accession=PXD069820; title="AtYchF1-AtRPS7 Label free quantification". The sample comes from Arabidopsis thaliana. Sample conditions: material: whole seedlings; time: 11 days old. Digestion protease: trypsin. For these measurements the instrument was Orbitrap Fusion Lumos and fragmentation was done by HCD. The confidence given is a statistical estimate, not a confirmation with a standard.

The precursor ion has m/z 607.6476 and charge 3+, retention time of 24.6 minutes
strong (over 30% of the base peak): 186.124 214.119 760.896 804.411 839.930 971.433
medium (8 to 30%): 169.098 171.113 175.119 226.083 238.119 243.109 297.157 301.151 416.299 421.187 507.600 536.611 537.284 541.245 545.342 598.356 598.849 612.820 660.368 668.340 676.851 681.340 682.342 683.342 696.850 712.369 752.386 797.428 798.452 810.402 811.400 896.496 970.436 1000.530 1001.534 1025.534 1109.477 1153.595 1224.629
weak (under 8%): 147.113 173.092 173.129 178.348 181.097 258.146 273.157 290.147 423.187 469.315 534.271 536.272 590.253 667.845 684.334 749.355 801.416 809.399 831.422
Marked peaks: {"y1": 147.11, "y3": 416.30, "y4": 545.34, "y5": 660.37, "y6": 797.43, "y7": 896.50, "y8": 1025.53, "y9": 1153.60, "y10": 1224.63, "y10++": 612.82, "y11++": 676.85, "y12++": 712.37, "y13++": 760.90, "y13+++": 507.60, "y14++": 804.41, "y14+++": 536.61, "y15++": 839.93, "b2": 214.12, "b3": 301.15, "b7": 668.34, "y11-H2O++": 667.85, "y13-NH3++": 752.39, "y15-NH3++": 831.42, "a2": 186.12, "a3": 273.16, "int PA": 169.10, "int PAQ": 297.16}
ID: [+43.0058]-VASPAQAQEVHDELRK
Assignment confidence: 85%
Modifications: carbamylation on the N-terminus; Formula: C76H125N25O27; Theoretical neutral mass: 1819.9177 Da; Matched intensity: 59%; Bonds covered: 14 of 15; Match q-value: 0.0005; Observed mass: 1819.921 Da; Residues whose order the peaks leave open: L14-R15